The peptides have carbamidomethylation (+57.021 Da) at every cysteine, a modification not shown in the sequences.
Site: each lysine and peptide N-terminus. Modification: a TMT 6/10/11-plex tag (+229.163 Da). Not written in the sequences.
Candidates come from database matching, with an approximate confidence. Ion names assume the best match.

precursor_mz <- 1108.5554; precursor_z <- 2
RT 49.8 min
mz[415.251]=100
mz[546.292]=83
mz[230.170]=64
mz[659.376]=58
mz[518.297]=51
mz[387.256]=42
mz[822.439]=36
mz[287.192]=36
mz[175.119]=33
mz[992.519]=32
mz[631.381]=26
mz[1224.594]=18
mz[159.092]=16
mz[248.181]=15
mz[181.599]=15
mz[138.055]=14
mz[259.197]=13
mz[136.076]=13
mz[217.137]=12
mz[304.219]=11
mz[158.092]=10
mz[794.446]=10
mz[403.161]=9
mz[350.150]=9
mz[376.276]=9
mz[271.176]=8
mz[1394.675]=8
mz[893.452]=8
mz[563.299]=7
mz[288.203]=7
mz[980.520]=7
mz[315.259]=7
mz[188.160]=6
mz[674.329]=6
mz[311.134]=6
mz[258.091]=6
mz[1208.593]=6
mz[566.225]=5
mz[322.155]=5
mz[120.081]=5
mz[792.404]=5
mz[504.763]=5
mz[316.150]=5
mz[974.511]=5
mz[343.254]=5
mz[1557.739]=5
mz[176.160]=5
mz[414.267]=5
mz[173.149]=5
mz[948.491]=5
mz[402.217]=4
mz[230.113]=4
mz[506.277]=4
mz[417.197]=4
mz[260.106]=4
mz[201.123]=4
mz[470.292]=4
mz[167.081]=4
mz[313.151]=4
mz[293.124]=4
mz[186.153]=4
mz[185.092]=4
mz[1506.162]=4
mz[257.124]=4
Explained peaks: 175.12 y1, 288.20 y2, 506.28 y4, 563.30 y5, 792.40 y7, 893.45 y8, 992.52 y9, 1208.59 y11, 1394.68 y12, 1557.74 y13, 287.19 b1, 415.25 b2, 546.29 b3, 659.38 b4, 822.44 b5, 1224.59 b8, 158.09 y1-NH3, 271.18 y2-NH3, 402.22 y3-NH3, 674.33 y6-NH3, 974.51 y9-H2O, 259.20 a1, 387.26 a2, 518.30 a3, 631.38 a4, 794.45 a5, 201.12 int(VT), 230.11 int(TQ), 260.11 int(QM), 316.15 int(TDV), 322.16 int(YW-CO), 350.15 int(YW), 403.16 int(WTD), 417.20 int(TDVT), 566.23 int(YWTD), 136.08 imm Y, 159.09 imm W, 230.17 tag ion
Top hit: GQMIYWTDVTTQGSMIR [99%]
Mods: only the fixed ones; Elemental formula: C94[13C]4H155N24[15N]O29S2; Calculated monoisotopic mass: 2215.0969 Da; Mass error: -0.3 ppm; Matched intensity: 82%; Bonds covered: 13 of 16; Precursor neutral mass: 2215.096 Da; Order taken from the database: T7-D8, T11-Q12, S14-M15

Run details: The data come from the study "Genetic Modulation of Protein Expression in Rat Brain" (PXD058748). The sample was prepared from Rattus norvegicus. The sample: material: whole brain. Enzyme: trypsin. Mass spectrometer: Orbitrap Fusion. Fragmentation method: HCD.